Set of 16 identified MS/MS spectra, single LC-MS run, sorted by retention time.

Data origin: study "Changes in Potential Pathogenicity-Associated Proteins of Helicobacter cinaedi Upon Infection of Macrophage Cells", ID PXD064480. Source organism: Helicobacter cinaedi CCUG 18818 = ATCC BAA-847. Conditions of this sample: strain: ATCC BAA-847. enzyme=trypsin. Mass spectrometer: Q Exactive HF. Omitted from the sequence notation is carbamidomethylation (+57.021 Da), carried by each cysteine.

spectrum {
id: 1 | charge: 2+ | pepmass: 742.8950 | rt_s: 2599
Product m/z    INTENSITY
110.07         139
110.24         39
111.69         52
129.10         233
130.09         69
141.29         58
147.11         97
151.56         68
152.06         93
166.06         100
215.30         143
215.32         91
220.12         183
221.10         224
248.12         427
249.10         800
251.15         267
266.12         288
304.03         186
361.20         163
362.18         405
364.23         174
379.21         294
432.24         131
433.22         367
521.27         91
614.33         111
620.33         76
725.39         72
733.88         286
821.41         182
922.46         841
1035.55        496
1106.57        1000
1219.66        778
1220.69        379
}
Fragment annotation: 521.27 -> y5; 620.33 -> y6; 821.41 -> y8; 922.46 -> y9; 1035.55 -> y10; 1106.57 -> y11; 1219.66 -> y12; 266.12 -> b2; 379.21 -> b3; 248.12 -> b2-H2O; 249.10 -> b2-NH3; 361.20 -> b3-H2O; 362.18 -> b3-NH3; 432.24 -> b4-H2O; 433.22 -> b4-NH3; 733.88 -> parent-H2O^2; 251.15 -> internal-HL; 110.07 -> H immonium
Top hit: QHLAITSNVSGTTR
Certainty: very strong
Lower-ranked matches: none found
Observed mass: 1483.775 Da | Order taken from the database: Q1-H2, S7-N8, S10-R14

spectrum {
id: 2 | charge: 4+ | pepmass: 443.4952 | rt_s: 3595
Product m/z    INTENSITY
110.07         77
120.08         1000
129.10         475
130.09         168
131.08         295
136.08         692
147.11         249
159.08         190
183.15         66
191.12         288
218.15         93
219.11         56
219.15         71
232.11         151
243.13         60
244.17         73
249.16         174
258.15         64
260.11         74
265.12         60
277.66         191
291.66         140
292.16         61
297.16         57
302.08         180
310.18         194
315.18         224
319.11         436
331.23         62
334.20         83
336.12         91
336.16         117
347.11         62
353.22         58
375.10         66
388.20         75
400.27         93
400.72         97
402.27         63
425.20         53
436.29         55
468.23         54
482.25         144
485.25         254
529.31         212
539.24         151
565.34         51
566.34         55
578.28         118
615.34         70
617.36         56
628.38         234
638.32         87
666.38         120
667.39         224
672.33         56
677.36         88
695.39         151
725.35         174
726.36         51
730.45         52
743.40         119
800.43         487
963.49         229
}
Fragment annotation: 147.11 -> y1; 244.17 -> y2; 400.27 -> y3; 529.31 -> y4; 628.38 -> y5; 743.40 -> y6; 800.43 -> y7; 400.72 -> y7^2; 963.49 -> y8; 482.25 -> y8^2; 260.11 -> b2; 388.20 -> b3; 485.25 -> b4; 243.13 -> b4^2; 291.66 -> b5^2; 695.39 -> b6; 129.10 -> y1-H2O; 130.09 -> y1-NH3; 468.23 -> b4-NH3; 232.11 -> a2; 336.12 -> internal-YGD; 436.29 -> internal-KPPI; 136.08 -> Y immonium
Top hit: CVKPPIIYGDVERPK
Certainty: very strong
Lower-ranked matches: none found
Observed mass: 1769.952 Da | Order taken from the database: C1-V2

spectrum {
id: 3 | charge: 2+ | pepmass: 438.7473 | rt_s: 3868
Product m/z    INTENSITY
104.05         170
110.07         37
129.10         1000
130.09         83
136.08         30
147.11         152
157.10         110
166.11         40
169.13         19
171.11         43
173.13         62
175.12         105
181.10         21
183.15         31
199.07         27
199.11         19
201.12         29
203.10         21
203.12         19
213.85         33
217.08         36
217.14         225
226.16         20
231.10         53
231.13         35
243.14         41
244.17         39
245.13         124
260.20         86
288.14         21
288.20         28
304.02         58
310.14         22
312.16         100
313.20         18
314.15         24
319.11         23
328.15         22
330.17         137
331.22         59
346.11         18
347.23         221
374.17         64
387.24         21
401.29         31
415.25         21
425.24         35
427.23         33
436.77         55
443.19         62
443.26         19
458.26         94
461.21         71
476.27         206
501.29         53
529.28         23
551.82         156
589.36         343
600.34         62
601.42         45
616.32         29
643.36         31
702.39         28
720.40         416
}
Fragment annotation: 147.11 -> y1; 260.20 -> y2; 347.23 -> y3; 476.27 -> y4; 589.36 -> y5; 720.40 -> y6; 157.10 -> b2; 288.14 -> b3; 130.09 -> y1-NH3; 458.26 -> y4-H2O; 702.39 -> y6-H2O; 129.10 -> a2; 173.13 -> internal-SL-CO; 199.07 -> internal-ES-H2O; 201.12 -> internal-SL; 217.08 -> internal-ES; 217.14 -> internal-ML-CO; 243.14 -> internal-LE; 245.13 -> internal-ML; 312.16 -> internal-LES-H2O; 330.17 -> internal-LES; 374.17 -> internal-MLE; 461.21 -> internal-MLES; 104.05 -> M immonium
Top hit: GVMLESLK
Certainty: very strong
Lower-ranked matches: none found
Observed mass: 875.480 Da | Order taken from the database: G1-V2

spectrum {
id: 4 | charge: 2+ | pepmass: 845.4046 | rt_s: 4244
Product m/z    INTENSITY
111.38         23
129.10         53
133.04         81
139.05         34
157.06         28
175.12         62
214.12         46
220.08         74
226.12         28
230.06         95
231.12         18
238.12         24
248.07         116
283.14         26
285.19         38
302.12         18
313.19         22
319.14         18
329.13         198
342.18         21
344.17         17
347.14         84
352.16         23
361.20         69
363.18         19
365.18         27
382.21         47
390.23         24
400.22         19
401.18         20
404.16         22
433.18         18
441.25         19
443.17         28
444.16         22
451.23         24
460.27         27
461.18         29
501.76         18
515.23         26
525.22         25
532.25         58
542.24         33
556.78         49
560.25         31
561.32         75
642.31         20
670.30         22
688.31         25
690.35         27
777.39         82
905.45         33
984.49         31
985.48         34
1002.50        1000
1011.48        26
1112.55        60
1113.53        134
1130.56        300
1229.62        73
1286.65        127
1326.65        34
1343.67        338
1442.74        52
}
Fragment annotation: 175.12 -> y1; 1002.50 -> y7; 501.76 -> y7^2; 1286.65 -> y9; 1442.74 -> y10; 248.07 -> b2; 688.31 -> b5; 984.49 -> y7-H2O; 985.48 -> y7-NH3; 230.06 -> b2-H2O; 670.30 -> b5-H2O; 133.04 -> a1; 220.08 -> a2
Top hit: CSRHFWERVEQR
Certainty: strong
Lower-ranked matches: none found
Observed mass: 1688.795 Da | Order taken from the database: C1-S2, H4-F5, W6-Q11

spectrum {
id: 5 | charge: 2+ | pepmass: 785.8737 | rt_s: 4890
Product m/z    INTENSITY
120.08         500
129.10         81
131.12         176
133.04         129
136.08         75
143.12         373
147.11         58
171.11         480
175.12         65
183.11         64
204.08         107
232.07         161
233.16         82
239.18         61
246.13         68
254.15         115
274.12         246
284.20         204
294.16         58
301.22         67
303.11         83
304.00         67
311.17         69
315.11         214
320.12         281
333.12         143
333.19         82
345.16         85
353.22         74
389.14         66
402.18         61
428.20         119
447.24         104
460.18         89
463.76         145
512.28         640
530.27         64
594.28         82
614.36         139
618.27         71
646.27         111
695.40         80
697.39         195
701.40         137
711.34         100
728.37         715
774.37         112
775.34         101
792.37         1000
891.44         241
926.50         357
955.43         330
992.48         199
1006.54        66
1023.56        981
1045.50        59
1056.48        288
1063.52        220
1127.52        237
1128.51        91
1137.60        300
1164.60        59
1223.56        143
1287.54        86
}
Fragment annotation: 147.11 -> y1; 333.19 -> y2; 447.24 -> y3; 594.28 -> y4; 792.37 -> y6; 955.43 -> y7; 1056.48 -> y8; 1127.52 -> y9; 1287.54 -> y10; 171.11 -> b2; 284.20 -> b3; 129.10 -> y1-H2O; 530.27 -> y4-CH4SO; 728.37 -> y6-CH4SO; 774.37 -> y6-H2O; 775.34 -> y6-NH3; 891.44 -> y7-CH4SO; 992.48 -> y8-CH4SO; 1063.52 -> y9-CH4SO; 1223.56 -> y10-CH4SO; 143.12 -> a2; 315.11 -> internal-CAT-H2O; 333.12 -> internal-CAT; 345.16 -> internal-LCA; 646.27 -> internal-PTM[+15.9949]NW; 133.04 -> C(cam) immonium; 136.08 -> Y immonium
Top hit: AVLCATYPTM[+15.9949]NWK
Certainty: very strong
Lower-ranked matches: none found
Observed mass: 1569.733 Da | Order taken from the database: A1-V2, P8-T9

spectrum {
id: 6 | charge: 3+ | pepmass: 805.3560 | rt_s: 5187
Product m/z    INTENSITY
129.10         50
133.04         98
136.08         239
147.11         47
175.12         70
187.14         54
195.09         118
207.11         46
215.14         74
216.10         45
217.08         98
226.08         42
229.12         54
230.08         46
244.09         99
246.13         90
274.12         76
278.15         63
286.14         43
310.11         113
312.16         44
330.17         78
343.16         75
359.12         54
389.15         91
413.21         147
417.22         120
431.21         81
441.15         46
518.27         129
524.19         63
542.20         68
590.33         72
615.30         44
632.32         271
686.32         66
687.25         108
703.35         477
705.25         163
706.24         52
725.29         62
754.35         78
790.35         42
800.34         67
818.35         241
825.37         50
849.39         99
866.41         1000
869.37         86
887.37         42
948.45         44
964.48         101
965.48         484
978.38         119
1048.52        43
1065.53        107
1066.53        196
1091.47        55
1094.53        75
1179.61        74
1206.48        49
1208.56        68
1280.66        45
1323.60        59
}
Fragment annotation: 175.12 -> y1; 417.22 -> y4; 518.27 -> y5; 632.32 -> y6; 703.35 -> y7; 866.41 -> y8; 965.48 -> y9; 1094.53 -> y10; 1208.56 -> y11; 1323.60 -> y12; 195.09 -> b2; 310.11 -> b3; 441.15 -> b4; 542.20 -> b5; 818.35 -> b7; 978.38 -> b8; 1091.47 -> b9; 1206.48 -> b10; 725.29 -> b12^2; 686.32 -> y7-NH3; 849.39 -> y8-NH3; 948.45 -> y9-NH3; 790.35 -> y14-NH3^2; 524.19 -> b5-H2O; 687.25 -> b6-H2O; 800.34 -> b7-H2O; 216.10 -> internal-NT; 226.08 -> internal-NE-H2O; 229.12 -> internal-LD; 230.08 -> internal-DN; 244.09 -> internal-NE; 246.13 -> internal-IC-CO; 274.12 -> internal-IC; 343.16 -> internal-LDN; 359.12 -> internal-DNE; 389.15 -> internal-CLD; 133.04 -> C(cam) immonium; 136.08 -> Y immonium
Top hit: GHDMTYICLDNEVYANTGGQR
Certainty: very strong
Lower-ranked matches: none found
Observed mass: 2413.046 Da | Order taken from the database: G1-H2, Y6-I7, G18-Q20

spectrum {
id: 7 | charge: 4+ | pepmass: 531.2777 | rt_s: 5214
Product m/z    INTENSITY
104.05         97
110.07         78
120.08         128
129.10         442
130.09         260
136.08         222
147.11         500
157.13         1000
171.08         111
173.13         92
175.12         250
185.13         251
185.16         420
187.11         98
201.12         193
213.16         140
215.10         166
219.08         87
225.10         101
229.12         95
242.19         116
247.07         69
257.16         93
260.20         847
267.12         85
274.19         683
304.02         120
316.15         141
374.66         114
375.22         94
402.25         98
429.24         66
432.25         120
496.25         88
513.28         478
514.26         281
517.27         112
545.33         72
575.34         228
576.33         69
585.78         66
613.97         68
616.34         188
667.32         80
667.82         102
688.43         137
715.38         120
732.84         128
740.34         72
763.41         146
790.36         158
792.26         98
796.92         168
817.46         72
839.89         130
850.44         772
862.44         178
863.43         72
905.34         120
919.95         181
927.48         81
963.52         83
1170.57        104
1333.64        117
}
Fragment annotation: 147.11 -> y1; 260.20 -> y2; 375.22 -> y3; 432.25 -> y4; 545.33 -> y5; 715.38 -> y12^2; 796.92 -> y13^2; 862.44 -> y14^2; 919.95 -> y15^2; 185.13 -> b2; 129.10 -> y1-H2O; 130.09 -> y1-NH3; 242.19 -> y2-H2O; 157.13 -> a2; 514.26 -> internal-REEV; 104.05 -> M immonium; 136.08 -> Y immonium
Top hit: AIVDMYNEKREEVLGDIK
Certainty: very strong
Lower-ranked matches: none found
Observed mass: 2121.082 Da | Order taken from the database: A1-I2, N7-V13

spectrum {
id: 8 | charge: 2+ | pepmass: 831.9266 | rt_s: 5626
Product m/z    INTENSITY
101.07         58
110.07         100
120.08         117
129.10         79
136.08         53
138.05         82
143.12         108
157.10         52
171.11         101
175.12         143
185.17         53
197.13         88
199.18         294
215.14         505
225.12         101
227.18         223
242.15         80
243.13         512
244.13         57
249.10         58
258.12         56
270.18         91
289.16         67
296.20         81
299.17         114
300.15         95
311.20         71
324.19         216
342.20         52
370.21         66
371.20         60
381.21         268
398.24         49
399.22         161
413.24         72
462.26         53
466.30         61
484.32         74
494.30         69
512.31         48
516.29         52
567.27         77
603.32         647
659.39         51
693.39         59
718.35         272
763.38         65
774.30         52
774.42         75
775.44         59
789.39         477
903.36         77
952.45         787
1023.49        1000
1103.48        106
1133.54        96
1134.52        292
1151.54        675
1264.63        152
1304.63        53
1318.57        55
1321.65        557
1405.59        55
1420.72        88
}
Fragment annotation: 175.12 -> y1; 289.16 -> y2; 516.29 -> y4; 603.32 -> y5; 718.35 -> y6; 789.39 -> y7; 952.45 -> y8; 1023.49 -> y9; 1151.54 -> y10; 1264.63 -> y11; 1321.65 -> y12; 1420.72 -> y13; 243.13 -> b2; 342.20 -> b3; 399.22 -> b4; 512.31 -> b5; 1133.54 -> y10-H2O; 1134.52 -> y10-NH3; 567.27 -> y10-H2O^2; 1304.63 -> y12-NH3; 225.12 -> b2-H2O; 324.19 -> b3-H2O; 381.21 -> b4-H2O; 494.30 -> b5-H2O; 693.39 -> b7-H2O; 215.14 -> a2; 484.32 -> a5; 129.10 -> internal-VG-CO; 143.12 -> internal-GL-CO; 157.10 -> internal-VG; 171.11 -> internal-GL; 242.15 -> internal-LQ; 270.18 -> internal-LVG; 299.17 -> internal-GLQ; 370.21 -> internal-GLQA; 398.24 -> internal-VGLQ; 101.07 -> Q immonium; 136.08 -> Y immonium
Top hit: ELVGLQAYADSNLNR
Certainty: very strong
Lower-ranked matches: none found
Observed mass: 1661.839 Da | Order taken from the database: E1-L2, N12-L13

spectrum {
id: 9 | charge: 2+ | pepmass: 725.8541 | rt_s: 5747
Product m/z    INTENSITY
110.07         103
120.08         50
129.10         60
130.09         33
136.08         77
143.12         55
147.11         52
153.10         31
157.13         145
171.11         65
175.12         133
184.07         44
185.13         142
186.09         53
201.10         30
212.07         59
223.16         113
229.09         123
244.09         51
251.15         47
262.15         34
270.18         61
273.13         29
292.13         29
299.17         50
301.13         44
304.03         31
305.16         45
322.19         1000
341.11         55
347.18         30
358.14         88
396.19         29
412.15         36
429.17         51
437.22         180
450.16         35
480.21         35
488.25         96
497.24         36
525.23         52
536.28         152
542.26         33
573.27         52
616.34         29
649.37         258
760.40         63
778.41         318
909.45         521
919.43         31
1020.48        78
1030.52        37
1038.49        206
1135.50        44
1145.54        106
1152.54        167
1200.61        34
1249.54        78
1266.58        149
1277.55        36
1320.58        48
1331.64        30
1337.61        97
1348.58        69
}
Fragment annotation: 175.12 -> y1; 322.19 -> y2; 437.22 -> y3; 536.28 -> y4; 649.37 -> y5; 778.41 -> y6; 909.45 -> y7; 1038.49 -> y8; 1152.54 -> y9; 1266.58 -> y10; 1337.61 -> y11; 185.13 -> b2; 299.17 -> b3; 542.26 -> b5; 305.16 -> y2-NH3; 760.40 -> y6-H2O; 1020.48 -> y8-H2O; 1135.50 -> y9-NH3; 1249.54 -> y10-NH3; 1320.58 -> y11-NH3; 396.19 -> b4-NH3; 525.23 -> b5-NH3; 157.13 -> a2; 186.09 -> internal-AN; 229.09 -> internal-NN; 244.09 -> internal-NE; 358.14 -> internal-NNE; 429.17 -> internal-ANNE; 120.08 -> F immonium
Top hit: IANNEMELVDFR
Certainty: very strong
Lower-ranked matches: none found
Observed mass: 1449.694 Da | Order taken from the database: none

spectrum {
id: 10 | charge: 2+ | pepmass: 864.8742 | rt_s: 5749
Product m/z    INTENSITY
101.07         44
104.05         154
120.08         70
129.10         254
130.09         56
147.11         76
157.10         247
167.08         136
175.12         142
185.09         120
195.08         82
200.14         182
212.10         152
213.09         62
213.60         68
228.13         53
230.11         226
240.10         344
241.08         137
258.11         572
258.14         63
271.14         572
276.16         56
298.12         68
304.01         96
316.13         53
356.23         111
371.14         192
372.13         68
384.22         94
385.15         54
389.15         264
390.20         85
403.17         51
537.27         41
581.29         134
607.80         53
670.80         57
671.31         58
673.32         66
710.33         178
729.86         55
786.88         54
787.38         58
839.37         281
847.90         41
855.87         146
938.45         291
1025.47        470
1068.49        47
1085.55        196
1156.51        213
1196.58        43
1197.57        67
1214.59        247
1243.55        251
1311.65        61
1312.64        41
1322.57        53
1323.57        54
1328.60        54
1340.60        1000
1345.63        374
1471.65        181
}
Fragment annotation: 175.12 -> y1; 581.29 -> y4; 710.33 -> y5; 839.37 -> y6; 1025.47 -> y8; 1156.51 -> y9; 1243.55 -> y10; 1340.60 -> y11; 670.80 -> y11^2; 1471.65 -> y12; 258.11 -> b2; 389.15 -> b3; 1323.57 -> y11-NH3; 240.10 -> b2-H2O; 241.08 -> b2-NH3; 371.14 -> b3-H2O; 101.07 -> a1; 230.11 -> a2; 855.87 -> parent-H2O^2; 157.10 -> internal-PS-CO; 167.08 -> internal-PS-H2O; 185.09 -> internal-PS; 298.12 -> internal-MPS-H2O; 316.13 -> internal-MPS; 403.17 -> internal-PSMS; 104.05 -> M immonium; 120.08 -> F immonium; 671.31 -> y11^2+i
Top hit: QEMPSMSVEECFVR
Certainty: very strong
Lower-ranked matches: none found
Observed mass: 1727.734 Da | Order taken from the database: Q1-E2, S7-V8, C11-V13

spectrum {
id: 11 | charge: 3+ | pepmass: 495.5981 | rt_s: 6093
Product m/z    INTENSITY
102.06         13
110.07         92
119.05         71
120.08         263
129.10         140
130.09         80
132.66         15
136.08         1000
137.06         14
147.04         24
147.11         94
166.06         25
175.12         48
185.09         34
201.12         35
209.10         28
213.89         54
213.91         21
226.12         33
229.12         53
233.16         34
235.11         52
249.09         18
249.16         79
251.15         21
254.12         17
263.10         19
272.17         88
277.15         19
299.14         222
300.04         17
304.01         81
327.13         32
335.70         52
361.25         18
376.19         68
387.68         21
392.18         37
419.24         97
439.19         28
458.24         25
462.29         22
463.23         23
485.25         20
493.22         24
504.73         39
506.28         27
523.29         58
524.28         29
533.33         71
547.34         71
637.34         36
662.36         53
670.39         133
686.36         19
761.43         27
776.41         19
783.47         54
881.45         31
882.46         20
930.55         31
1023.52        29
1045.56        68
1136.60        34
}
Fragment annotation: 147.11 -> y1; 361.25 -> y3; 462.29 -> y4; 533.33 -> y5; 670.39 -> y6; 335.70 -> y6^2; 783.47 -> y7; 930.55 -> y8; 1045.56 -> y9; 523.29 -> y9^2; 327.13 -> b2; 129.10 -> y1-H2O; 130.09 -> y1-NH3; 299.14 -> a2; 201.12 -> internal-LD-CO; 209.10 -> internal-HA; 229.12 -> internal-LD; 249.16 -> internal-YL-CO; 251.15 -> internal-IH; 263.10 -> internal-DF; 277.15 -> internal-YL; 376.19 -> internal-LDF; 392.18 -> internal-YLD; 110.07 -> H immonium; 120.08 -> F immonium; 136.08 -> Y immonium
Top hit: YYLDFIHATTIK
Certainty: very strong
Lower-ranked matches: none found
Observed mass: 1483.772 Da | Order taken from the database: T10-I11
Probably mixed in: M[+15.9949]EGEFPHIDFVDKFPR (4+), giving 175.12 -> y1; 272.17 -> y2; 419.24 -> y3; 547.34 -> y4; 662.36 -> y5; 761.43 -> y6; 1023.52 -> y8

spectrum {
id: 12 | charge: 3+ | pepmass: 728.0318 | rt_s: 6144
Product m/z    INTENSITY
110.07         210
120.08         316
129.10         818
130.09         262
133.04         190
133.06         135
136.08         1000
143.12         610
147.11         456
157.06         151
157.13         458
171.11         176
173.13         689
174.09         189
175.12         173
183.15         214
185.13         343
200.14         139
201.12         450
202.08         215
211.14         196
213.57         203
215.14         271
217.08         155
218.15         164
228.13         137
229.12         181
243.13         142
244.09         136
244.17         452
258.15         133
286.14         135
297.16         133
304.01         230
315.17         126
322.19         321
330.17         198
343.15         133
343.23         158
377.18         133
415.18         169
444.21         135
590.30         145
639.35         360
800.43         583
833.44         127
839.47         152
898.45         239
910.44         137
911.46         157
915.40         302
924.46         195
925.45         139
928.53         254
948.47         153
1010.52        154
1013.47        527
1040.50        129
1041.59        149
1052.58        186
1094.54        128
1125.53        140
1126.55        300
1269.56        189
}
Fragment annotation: 147.11 -> y1; 244.17 -> y2; 839.47 -> y7; 1052.58 -> y9; 202.08 -> b2; 315.17 -> b3; 444.21 -> b4; 129.10 -> y1-H2O; 130.09 -> y1-NH3; 639.35 -> y11-NH3^2; 925.45 -> y16-H2O^2; 297.16 -> b3-H2O; 174.09 -> a2; 110.07 -> H immonium
Top hit: NSLEDSQNEINVMHITLPK
Certainty: strong
Lower-ranked matches: none found
Observed mass: 2181.074 Da | Order taken from the database: N1-S2, D5-I10, N11-V12, M13-L17

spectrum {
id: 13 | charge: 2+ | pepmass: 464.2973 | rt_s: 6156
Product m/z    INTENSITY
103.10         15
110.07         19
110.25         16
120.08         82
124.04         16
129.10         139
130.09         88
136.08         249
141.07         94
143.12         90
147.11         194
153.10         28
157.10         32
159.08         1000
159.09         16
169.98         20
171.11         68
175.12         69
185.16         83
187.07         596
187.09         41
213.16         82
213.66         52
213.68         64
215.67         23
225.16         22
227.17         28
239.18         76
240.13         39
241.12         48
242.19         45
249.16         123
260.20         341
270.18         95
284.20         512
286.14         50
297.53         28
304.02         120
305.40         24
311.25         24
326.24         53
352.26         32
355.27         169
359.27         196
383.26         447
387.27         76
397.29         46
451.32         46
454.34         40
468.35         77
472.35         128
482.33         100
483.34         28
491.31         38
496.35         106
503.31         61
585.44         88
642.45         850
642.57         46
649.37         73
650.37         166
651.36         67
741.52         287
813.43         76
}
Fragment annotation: 147.11 -> y1; 260.20 -> y2; 359.27 -> y3; 472.35 -> y4; 585.44 -> y5; 642.45 -> y6; 741.52 -> y7; 187.07 -> b2; 286.14 -> b3; 129.10 -> y1-H2O; 130.09 -> y1-NH3; 242.19 -> y2-H2O; 454.34 -> y4-H2O; 159.08 -> a2; 143.12 -> internal-AV-CO; 157.10 -> internal-VG; 171.11 -> internal-AV; 185.16 -> internal-LV-CO; 213.16 -> internal-LV; 227.17 -> internal-LL; 270.18 -> internal-VGL; 284.20 -> internal-GLL; 326.24 -> internal-LLV; 383.26 -> internal-VGLL
Top hit: DAVGLLVLK
Certainty: very strong
Lower-ranked matches: none found
Observed mass: 926.580 Da | Order taken from the database: D1-A2

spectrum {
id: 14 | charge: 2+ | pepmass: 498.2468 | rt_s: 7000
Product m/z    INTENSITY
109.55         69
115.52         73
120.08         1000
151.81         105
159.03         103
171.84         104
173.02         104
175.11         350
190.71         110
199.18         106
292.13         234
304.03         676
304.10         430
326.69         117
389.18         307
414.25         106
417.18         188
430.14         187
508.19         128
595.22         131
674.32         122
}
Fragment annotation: 175.11 -> y2; 304.10 -> b3; 417.18 -> b4; 674.32 -> b7; 389.18 -> a4; 292.13 -> internal-SGF; 120.08 -> F immonium
Top hit: MGDIISGFVG
Certainty: strong
Lower-ranked matches: none found
Observed mass: 994.479 Da | Order taken from the database: M1-D3, I5-G7, V9-G10

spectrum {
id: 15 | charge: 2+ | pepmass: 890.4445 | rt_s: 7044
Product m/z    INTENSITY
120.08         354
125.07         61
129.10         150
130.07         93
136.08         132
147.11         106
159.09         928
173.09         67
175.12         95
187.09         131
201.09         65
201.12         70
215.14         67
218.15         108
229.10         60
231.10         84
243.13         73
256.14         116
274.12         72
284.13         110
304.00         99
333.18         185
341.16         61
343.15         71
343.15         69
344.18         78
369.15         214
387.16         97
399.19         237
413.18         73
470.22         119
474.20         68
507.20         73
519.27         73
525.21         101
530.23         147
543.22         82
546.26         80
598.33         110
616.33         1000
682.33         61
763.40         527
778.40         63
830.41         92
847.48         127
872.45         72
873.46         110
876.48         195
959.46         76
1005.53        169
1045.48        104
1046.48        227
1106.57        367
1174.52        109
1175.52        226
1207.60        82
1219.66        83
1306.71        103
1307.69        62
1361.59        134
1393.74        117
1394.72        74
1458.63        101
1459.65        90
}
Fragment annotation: 147.11 -> y1; 218.15 -> y2; 333.18 -> y3; 519.27 -> y5; 616.33 -> y6; 763.40 -> y7; 876.48 -> y8; 1005.53 -> y9; 1106.57 -> y10; 1219.66 -> y11; 201.09 -> b2; 387.16 -> b3; 474.20 -> b4; 129.10 -> y1-H2O; 201.12 -> y2-NH3; 369.15 -> b3-H2O; 543.22 -> b5-H2O; 173.09 -> a2; 215.14 -> internal-IT; 231.10 -> internal-TE; 243.13 -> internal-EI; 274.12 -> internal-WS; 344.18 -> internal-ITE; 399.19 -> internal-PSVD; 470.22 -> internal-PSVDA; 120.08 -> F immonium; 159.09 -> W immonium
Top hit: EAWSSITEIFPSVDAK
Certainty: very strong
Lower-ranked matches: none found
Observed mass: 1778.874 Da | Order taken from the database: E1-A2, S12-V13

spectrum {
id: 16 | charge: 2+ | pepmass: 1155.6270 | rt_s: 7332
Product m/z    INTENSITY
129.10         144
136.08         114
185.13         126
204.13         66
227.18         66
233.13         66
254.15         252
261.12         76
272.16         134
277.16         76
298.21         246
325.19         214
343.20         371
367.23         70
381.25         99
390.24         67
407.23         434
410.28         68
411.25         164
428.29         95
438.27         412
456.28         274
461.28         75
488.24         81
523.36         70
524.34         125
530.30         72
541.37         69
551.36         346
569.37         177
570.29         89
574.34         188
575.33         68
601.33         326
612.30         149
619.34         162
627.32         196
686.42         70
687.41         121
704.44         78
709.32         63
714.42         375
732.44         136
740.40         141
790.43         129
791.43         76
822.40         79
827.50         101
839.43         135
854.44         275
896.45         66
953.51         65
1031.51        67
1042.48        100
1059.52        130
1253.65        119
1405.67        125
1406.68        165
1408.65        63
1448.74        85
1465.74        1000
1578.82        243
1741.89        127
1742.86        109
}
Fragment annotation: 407.23 -> y3; 627.32 -> y5; 740.40 -> y6; 854.44 -> y7; 953.51 -> y8; 1253.65 -> y11; 1465.74 -> y13; 1578.82 -> y14; 1741.89 -> y15; 272.16 -> b3; 343.20 -> b4; 456.28 -> b5; 569.37 -> b6; 129.10 -> y1-H2O; 254.15 -> b3-H2O; 325.19 -> b4-H2O; 438.27 -> b5-H2O; 551.36 -> b6-H2O; 714.42 -> b7-H2O; 827.50 -> b8-H2O; 428.29 -> a5; 541.37 -> a6; 185.13 -> internal-IA; 227.18 -> internal-LL; 233.13 -> internal-YP-CO; 261.12 -> internal-YP; 277.16 -> internal-LY; 298.21 -> internal-IAL; 390.24 -> internal-LLY; 461.28 -> internal-ALLY; 612.30 -> internal-PDVSNV; 136.08 -> Y immonium
Top hit: GTIALLYLPDVSNVNLGYPYK
Certainty: very strong
Lower-ranked matches: none found
Observed mass: 2309.239 Da | Order taken from the database: G1-I3, P9-D10, V11-N13, G17-Y18, P19-K21